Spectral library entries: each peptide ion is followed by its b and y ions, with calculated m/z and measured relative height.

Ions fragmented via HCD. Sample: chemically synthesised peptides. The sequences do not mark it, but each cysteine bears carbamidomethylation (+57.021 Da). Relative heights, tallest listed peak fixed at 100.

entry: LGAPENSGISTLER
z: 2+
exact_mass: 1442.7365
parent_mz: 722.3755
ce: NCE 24
peaks:
  171.113: 4.0  # b2
  175.119: 2.0  # y1
  242.150: 4.0  # b3
  304.162: 1.0  # y2
  417.246: 1.0  # y3
  468.245: 2.0  # b5
  518.293: 2.0  # y4
  582.288: 1.0  # b6
  601.804: 100.0  # y11^2+
  605.325: 8.0  # y5
  637.323: 16.0  # y12^2+
  665.833: 2.0  # y13^2+
  669.320: 1.0  # b7
  718.409: 2.0  # y6
  775.431: 7.0  # y7
  839.426: 1.0  # b9
  862.463: 5.0  # y8
  976.506: 5.0  # y9
  1105.548: 2.0  # y10
  1202.601: 6.0  # y11

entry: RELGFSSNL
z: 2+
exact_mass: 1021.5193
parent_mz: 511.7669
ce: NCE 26
peaks:
  132.102: 26.0  # y1
  246.145: 29.0  # y2
  286.151: 7.0  # b2
  302.166: 5.0  # b5^2+
  333.177: 8.0  # y3
  345.682: 22.0  # b6^2+
  389.198: 1.0  # b7^2+
  399.235: 15.0  # b3
  420.209: 8.0  # y4
  446.220: 3.0  # b8^2+
  456.257: 23.0  # b4
  567.277: 1.0  # y5
  603.325: 100.0  # b5
  690.357: 68.0  # b6
  737.383: 1.0  # y7
  777.389: 55.0  # b7
  891.432: 67.0  # b8

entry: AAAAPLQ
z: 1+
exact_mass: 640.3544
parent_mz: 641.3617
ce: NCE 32
peaks:
  143.081: 4.0  # b2
  147.076: 35.0  # y1
  214.119: 28.0  # b3
  260.160: 20.0  # y2
  285.156: 11.0  # b4
  357.213: 100.0  # y3
  382.208: 7.0  # b5
  428.250: 13.0  # y4
  495.293: 3.0  # b6

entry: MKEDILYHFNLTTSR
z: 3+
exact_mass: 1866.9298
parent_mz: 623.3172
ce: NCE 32
peaks:
  175.119: 17.3  # y1
  260.143: 45.9  # b2
  262.151: 7.1  # y2
  363.199: 17.3  # y3
  389.185: 30.6  # b3
  419.725: 1.0  # y7^2+
  447.225: 3.1  # b7^2+
  464.246: 43.9  # y4
  488.254: 90.8  # y8^2+
  504.212: 10.2  # b4
  515.755: 14.3  # b8^2+
  569.786: 45.9  # y9^2+
  577.330: 32.6  # y5
  589.289: 8.2  # b9^2+
  617.296: 12.2  # b5
  626.328: 37.7  # y10^2+
  646.311: 4.1  # b10^2+
  682.870: 29.6  # y11^2+
  691.373: 81.6  # y6
  702.853: 1.0  # b11^2+
  730.380: 7.1  # b6
  740.383: 38.8  # y12^2+
  804.904: 99.0  # y13^2+
  838.442: 100.0  # y7
  868.952: 32.6  # y14^2+
  893.444: 10.2  # b7
  975.501: 65.3  # y8
  1030.503: 3.1  # b8
  1138.564: 35.7  # y9
  1251.648: 10.2  # y10

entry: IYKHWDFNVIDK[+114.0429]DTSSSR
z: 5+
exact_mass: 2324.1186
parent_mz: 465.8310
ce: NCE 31
peaks:
  175.119: 15.0  # y1
  262.151: 15.0  # y2
  277.155: 6.0  # b2
  349.183: 50.0  # y3
  368.847: 2.0  # b8^3+
  422.211: 6.0  # b6^2+
  436.215: 50.0  # y4
  447.717: 27.0  # y7^2+
  495.745: 10.0  # b7^2+
  505.231: 60.0  # y8^2+
  537.263: 58.0  # y5
  552.767: 67.0  # b8^2+
  561.773: 18.0  # y9^2+
  602.301: 30.0  # b9^2+
  652.290: 100.0  # y6
  728.388: 3.0  # b5
  843.415: 6.0  # b6
  894.428: 7.0  # y7
  990.483: 4.0  # b7
  1009.454: 9.0  # y8
  1104.526: 8.0  # b8
  1106.525: 3.0  # y17^2+

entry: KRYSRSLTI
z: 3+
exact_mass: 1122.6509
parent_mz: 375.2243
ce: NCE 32
peaks:
  132.102: 100.0  # y1
  233.150: 20.3  # y2
  285.203: 7.2  # b2
  346.204: 34.8  # b5^2+
  389.720: 84.1  # b6^2+
  433.266: 13.0  # y4
  446.262: 65.2  # b7^2+
  496.785: 53.6  # b8^2+
  498.285: 2.9  # y8^2+
  535.299: 4.3  # b4
  778.432: 2.9  # b6

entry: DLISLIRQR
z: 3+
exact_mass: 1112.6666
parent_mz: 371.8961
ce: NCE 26
peaks:
  175.119: 2.0  # y1
  229.118: 6.0  # b2
  343.227: 2.0  # y5^2+
  386.743: 40.0  # y6^2+
  443.285: 100.0  # y7^2+
  499.827: 2.0  # y8^2+

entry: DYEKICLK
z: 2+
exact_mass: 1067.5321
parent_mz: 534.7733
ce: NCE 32
peaks:
  147.113: 52.0  # y1
  260.197: 25.0  # y2
  279.098: 67.0  # b2
  331.207: 9.0  # y5^2+
  395.728: 19.0  # y6^2+
  405.179: 2.0  # b6^2+
  408.140: 17.0  # b3
  420.228: 68.0  # y3
  477.260: 95.0  # y7^2+
  533.312: 84.0  # y4
  536.235: 6.0  # b4
  649.319: 16.0  # b5
  661.407: 85.0  # y5
  790.449: 100.0  # y6
  809.350: 17.0  # b6
  922.434: 7.0  # b7
  953.512: 2.0  # y7

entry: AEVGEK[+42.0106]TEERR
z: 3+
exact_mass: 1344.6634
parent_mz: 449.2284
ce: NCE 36
peaks:
  166.114: 3.0  # y2^2+
  175.119: 25.0  # y1
  201.087: 39.0  # b2
  230.635: 4.0  # y3^2+
  295.156: 1.0  # y4^2+
  300.155: 3.0  # b3
  331.220: 11.0  # y2
  345.680: 4.0  # y5^2+
  357.177: 9.0  # b4
  430.733: 26.0  # y6^2+
  460.263: 5.0  # y3
  495.254: 9.0  # y7^2+
  523.765: 100.0  # y8^2+
  573.299: 84.0  # y9^2+
  589.305: 2.0  # y4
  637.820: 10.0  # y10^2+
  690.353: 4.0  # y5
  989.501: 6.0  # y7
  1046.522: 1.0  # y8

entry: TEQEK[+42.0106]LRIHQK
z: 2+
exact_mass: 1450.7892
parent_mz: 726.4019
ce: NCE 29
peaks:
  147.113: 23.0  # y1
  231.098: 37.0  # b2
  275.171: 57.0  # y2
  359.156: 29.0  # b3
  412.230: 49.0  # y3
  488.199: 8.0  # b4
  525.314: 11.0  # y4
  589.320: 40.0  # b9^2+
  611.357: 75.0  # y9^2+
  653.349: 94.0  # b10^2+
  675.878: 32.0  # y10^2+
  681.415: 43.0  # y5
  794.500: 38.0  # y6
  927.489: 48.0  # b7
  964.605: 34.0  # y7
  1040.573: 53.0  # b8
  1093.648: 45.0  # y8
  1177.632: 100.0  # b9
  1221.706: 28.0  # y9
  1305.691: 9.0  # b10

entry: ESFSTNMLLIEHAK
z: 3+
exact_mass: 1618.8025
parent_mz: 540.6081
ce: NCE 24
peaks:
  147.113: 1.0  # y1
  217.082: 4.0  # b2
  218.150: 2.0  # y2
  299.171: 4.0  # y5^2+
  355.209: 4.0  # y3
  355.713: 6.0  # y6^2+
  412.255: 3.0  # y7^2+
  477.776: 2.0  # y8^2+
  484.251: 12.0  # y4
  534.797: 17.0  # y9^2+
  585.321: 47.0  # y10^2+
  597.336: 27.0  # y5
  628.837: 100.0  # y11^2+
  666.273: 3.0  # b6
  702.371: 31.0  # y12^2+
  710.420: 34.0  # y6
  745.887: 6.0  # y13^2+
  797.313: 3.0  # b7
  823.504: 13.0  # y7
  954.544: 4.0  # y8
  1068.587: 2.0  # y9

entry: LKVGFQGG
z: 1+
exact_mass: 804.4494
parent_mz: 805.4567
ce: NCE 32
peaks:
  242.186: 85.0  # b2
  261.119: 70.0  # y3
  341.255: 74.0  # b3
  398.276: 26.0  # b4
  408.188: 26.0  # y4
  465.209: 32.0  # y5
  545.345: 57.0  # b5
  564.278: 100.0  # y6
  673.403: 68.0  # b6
  692.373: 56.0  # y7

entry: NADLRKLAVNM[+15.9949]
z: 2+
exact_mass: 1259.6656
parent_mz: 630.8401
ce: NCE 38
peaks:
  166.053: 93.0  # y1
  186.087: 68.0  # b2
  280.096: 100.0  # y2
  301.114: 17.0  # b3
  441.761: 14.0  # b8^2+
  450.202: 10.0  # y4
  480.787: 17.0  # y8^2+
  491.296: 10.0  # b9^2+
  548.317: 10.0  # b10^2+
  570.299: 18.0  # b5
  698.394: 30.0  # b6
  811.478: 37.0  # b7
  882.516: 86.0  # b8
  981.584: 67.0  # b9
  1095.627: 29.0  # b10